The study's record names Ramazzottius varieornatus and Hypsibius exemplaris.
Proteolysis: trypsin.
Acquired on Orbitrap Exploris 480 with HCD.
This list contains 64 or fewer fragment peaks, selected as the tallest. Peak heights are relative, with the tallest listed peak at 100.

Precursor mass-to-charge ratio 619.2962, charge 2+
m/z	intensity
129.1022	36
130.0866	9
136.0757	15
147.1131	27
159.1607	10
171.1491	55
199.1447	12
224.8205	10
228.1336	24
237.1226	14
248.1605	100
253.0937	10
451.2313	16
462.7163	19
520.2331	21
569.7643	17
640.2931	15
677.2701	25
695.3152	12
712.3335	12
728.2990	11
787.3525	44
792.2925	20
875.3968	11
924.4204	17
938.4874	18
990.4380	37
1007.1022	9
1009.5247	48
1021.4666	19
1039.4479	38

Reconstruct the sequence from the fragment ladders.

The neutral mass calculated from the precursor m/z 619.2962 and charge 2+ is 1236.578 Da.

y series, C-terminal residue first, counted from water plus a proton (19.018):
y1 147.1131: +128.0953 = K
y2 248.1605: +101.0474 = T
y 640.2931: +392.1326 = an unread stretch
y 787.3525: +147.0594 = F
y 924.4204: +137.0679 = H
y 1039.4479: +115.0275 = D
MH+ exceeds the last y ion by 198.14, corresponding to a gap consistent with V + V

b ions: N-terminus first, starting mass one proton (1.007):
b2 199.1447: +198.1374 = a gap consistent with V + V
b4 451.2313: +252.0866 = a gap that could be D + H
b6 712.3335: +261.1022 = a gap that could be F + N
b7 875.3968: +163.0633 = Y
b8 990.4380: +115.0412 = D
MH+ less water exceeds the last b ion by 229.14, corresponding to a gap that could be K + T

Joining the ladders at b 712.3335 and y 640.2931: 114.03 = N

So far the sequence reads (198.1374 Da)DHFNYDTK, with masses in place of the unread parts.

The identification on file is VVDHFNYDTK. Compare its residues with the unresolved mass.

198.1374 Da is VV, whose residues add up to 198.137.
Its calculated mass is 1236.578 Da, and the precursor gives 1236.578.

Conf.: very high, 99%
Labelled peaks: y_1-H2O = 129.1022, y_1-NH3 = 130.0866, imm Y = 136.0757, y_1 = 147.1131, a_2 = 171.1491, b_2 = 199.1447, y_2 = 248.1605, int DH = 253.0937, b_4 = 451.2313, y_7(2+) = 462.7163, y_8(2+) = 520.2331, y_9(2+) = 569.7643, y_5 = 640.2931, b_6-NH3 = 695.3152, b_6 = 712.3335, y_6 = 787.3525, b_7 = 875.3968, y_7 = 924.4204, b_8 = 990.4380, y_8 = 1039.4479